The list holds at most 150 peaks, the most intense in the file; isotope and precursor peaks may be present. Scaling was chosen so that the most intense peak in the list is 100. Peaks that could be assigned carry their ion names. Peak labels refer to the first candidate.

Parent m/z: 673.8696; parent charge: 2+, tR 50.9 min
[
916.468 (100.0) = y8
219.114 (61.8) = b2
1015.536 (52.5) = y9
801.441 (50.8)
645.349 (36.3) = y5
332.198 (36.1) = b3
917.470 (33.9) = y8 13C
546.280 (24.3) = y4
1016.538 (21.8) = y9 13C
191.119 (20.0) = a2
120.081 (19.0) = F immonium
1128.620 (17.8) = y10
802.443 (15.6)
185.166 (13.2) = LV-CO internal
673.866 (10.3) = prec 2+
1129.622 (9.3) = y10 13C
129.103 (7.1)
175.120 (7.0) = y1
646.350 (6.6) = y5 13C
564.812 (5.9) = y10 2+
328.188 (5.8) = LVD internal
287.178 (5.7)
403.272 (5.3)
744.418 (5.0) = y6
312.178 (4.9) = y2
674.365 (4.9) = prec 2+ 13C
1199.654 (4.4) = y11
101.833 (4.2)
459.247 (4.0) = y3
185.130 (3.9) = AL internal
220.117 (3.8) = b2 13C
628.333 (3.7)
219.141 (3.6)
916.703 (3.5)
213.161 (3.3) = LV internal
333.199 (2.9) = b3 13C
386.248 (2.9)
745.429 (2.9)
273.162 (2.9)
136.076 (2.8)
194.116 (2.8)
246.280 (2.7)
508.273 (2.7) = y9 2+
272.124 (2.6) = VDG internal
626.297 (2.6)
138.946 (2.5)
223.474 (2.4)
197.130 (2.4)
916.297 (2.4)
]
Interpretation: FALVDGVVSFHR
Assignment confidence: 99%
Precursor mass error: +7.7 ppm
Matched intensity: 80%
Backbone bonds with an ion: 10 of 11
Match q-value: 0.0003
Protein match: Large ribosomal subunit protein bL27 (rpmA, A0A1M6FIC6)
Observed mass: 1345.725 Da
Peptide ends: one end was not made by the enzyme

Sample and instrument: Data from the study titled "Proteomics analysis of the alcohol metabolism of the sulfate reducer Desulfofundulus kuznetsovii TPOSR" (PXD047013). The sample under study is from Desulfofundulus sp. TPOSR. The sample: strain: TPOSR (DSM 110707); genome: GCF_011393055.1; material: cells; treatment: lactate (20 mM) as electron donor; time: mid-exponential phase. The digest was prepared with trypsin. Run on Orbitrap Exploris 480, fragmented with HCD.